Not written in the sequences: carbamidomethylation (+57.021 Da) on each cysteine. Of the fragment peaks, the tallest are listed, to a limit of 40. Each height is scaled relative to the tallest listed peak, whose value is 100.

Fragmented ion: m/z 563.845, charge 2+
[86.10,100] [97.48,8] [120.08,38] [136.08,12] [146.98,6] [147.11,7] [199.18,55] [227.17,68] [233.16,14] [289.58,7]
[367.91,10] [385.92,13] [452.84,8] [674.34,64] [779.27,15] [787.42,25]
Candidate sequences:
1. LLILGLDNAGK, probability 0.90
Modifications: none
Theoretical neutral mass: 1125.6758 Da
Intensity explained: 71%
Bonds covered: 4 of 10
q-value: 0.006
Protein match: ADP-ribosylation factor-like protein 2 (arl_A17, Q3SDI9)
Precursor neutral mass: 1125.675 Da
Explained peaks:
147.11	y1
674.34	y7
787.42	y8
227.17	b2
199.18	a2
86.10	imm. L/I

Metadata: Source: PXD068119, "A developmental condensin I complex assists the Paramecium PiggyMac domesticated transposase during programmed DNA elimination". Taxon: Paramecium tetraurelia. Cleaved with trypsin. The instrument used was timsTOF Pro 2.